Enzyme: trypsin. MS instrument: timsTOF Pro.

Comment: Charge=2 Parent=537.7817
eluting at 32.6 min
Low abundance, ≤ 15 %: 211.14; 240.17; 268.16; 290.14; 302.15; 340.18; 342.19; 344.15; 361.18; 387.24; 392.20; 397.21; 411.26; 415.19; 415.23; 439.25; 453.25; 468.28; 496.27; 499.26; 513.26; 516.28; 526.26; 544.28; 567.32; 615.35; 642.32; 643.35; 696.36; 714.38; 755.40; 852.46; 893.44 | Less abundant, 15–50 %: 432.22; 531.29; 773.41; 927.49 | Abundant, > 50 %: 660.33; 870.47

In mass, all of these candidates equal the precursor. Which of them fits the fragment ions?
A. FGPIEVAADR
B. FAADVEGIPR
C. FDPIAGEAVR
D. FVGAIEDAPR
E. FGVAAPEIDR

Option: A; peptide: FGPIEVAADR. b and y ions matched to peaks: 13 for A, 2 for B, 3 for C, 1 for D and 3 for E.

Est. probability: 99%
Ions assigned:
290.14	y2+
361.18	y3+
432.22	y4+
531.29	y5+
660.33	y6+
773.41	y7+
870.47	y8+
927.49	y9+
302.15	b3+
415.23	b4+
544.28	b5+
643.35	b6+
714.38	b7+
344.15	y3-NH3+
415.19	y4-NH3+
642.32	y6-H2O+
852.46	y8-H2O+
526.26	b5-H2O+
387.24	a4+
516.28	a5+
615.35	a6+
268.16	internal-GPI
340.18	internal-PIE
397.21	internal-GPIE
439.25	internal-PIEV